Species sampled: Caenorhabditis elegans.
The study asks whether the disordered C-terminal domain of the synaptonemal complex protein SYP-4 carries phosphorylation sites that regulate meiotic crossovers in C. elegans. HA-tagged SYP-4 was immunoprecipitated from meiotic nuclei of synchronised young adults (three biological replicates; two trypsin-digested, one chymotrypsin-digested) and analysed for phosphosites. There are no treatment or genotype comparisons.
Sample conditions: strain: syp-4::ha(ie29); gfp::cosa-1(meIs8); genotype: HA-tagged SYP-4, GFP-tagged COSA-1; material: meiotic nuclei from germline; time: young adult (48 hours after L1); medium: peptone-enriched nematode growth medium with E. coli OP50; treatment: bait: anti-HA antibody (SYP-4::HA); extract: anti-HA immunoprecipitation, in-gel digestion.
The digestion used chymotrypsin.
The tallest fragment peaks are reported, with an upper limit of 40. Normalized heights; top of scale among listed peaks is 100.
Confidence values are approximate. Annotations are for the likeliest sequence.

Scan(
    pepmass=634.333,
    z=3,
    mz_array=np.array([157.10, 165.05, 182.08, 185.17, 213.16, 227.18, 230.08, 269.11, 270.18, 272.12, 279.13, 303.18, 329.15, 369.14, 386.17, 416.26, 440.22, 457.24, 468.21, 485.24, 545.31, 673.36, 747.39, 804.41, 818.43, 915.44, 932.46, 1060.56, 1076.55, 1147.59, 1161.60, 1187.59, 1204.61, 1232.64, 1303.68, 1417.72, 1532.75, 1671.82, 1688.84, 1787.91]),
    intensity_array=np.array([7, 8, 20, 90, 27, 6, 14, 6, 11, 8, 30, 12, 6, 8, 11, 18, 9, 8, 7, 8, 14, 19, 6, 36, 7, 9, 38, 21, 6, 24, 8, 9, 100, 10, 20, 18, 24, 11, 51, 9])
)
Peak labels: y2 = 303.18, y3 = 416.26, y4 = 545.31, y5 = 673.36, y6 = 804.41, y7 = 932.46, y8 = 1060.56, y9 = 1147.59, y10 = 1204.61, y11 = 1303.68, y12 = 1417.72, y13 = 1532.75, y15 = 1688.84, y16 = 1787.91, b2 = 213.16, b3 = 270.18, y7-NH3 = 915.44, y10-NH3 = 1187.59, y15-NH3 = 1671.82, a2 = 185.17, int(VG) = 157.10, int(DN) = 230.08, int(GVD) = 272.12, int(VDN) = 329.15, int(GVDN) = 386.17
Peptide call: LVGVDNVGSKQMQEIRQ 99%
Modified residues: none
Chemical formula: C79H137N25O27S
Theoretical neutral mass: 1899.9836 Da
Explained intensity: 81%
Observed mass: 1899.977 Da
Termini: one end was not made by the enzyme
Order taken from the database: R16-Q17